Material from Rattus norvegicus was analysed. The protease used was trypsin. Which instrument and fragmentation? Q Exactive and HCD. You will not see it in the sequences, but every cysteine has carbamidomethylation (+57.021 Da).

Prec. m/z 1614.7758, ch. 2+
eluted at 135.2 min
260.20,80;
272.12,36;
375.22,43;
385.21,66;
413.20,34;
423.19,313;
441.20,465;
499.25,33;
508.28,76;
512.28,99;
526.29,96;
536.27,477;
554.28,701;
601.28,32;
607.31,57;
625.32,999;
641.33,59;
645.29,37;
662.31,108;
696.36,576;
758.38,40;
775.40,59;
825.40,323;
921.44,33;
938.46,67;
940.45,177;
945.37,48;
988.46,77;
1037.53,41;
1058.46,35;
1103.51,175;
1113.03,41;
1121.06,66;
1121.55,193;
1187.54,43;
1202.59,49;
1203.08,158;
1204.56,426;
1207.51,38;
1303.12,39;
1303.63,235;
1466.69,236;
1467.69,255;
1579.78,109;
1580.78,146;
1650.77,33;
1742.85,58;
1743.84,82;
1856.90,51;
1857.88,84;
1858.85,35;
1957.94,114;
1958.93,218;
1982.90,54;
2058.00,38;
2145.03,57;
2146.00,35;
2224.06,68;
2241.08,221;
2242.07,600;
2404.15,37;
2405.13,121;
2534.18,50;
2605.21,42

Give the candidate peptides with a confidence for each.
[Gln->pyro-Glu]-QIDTLAAEYPSVTNYLYVTYNGQEHDIK
ID confidence: 0.99

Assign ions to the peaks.
260.20 → y2
272.12 → AAE internal
375.22 → y3
385.21 → LAAE internal
413.20 → a4
423.19 → b4-18
441.20 → b4
499.25 → PSVTN internal
512.28 → y4
526.29 → a5
536.27 → b5-18
554.28 → b5
607.31 → b6-18
625.32 → b6
641.33 → y5
662.31 → PSVTNY internal
696.36 → b7
825.40 → b8
940.45 → y8
988.46 → b9
1103.51 → y9
1187.54 → y10-17
1204.56 → y10
1303.63 → y11
1466.69 → y12
1467.69 → y12 13C
1579.78 → y13
1580.78 → y13 13C
1742.85 → y14
1743.84 → y14 13C
1856.90 → y15
1957.94 → y16
1958.93 → y16 13C
2224.06 → y19-17
2241.08 → y19
2404.15 → y20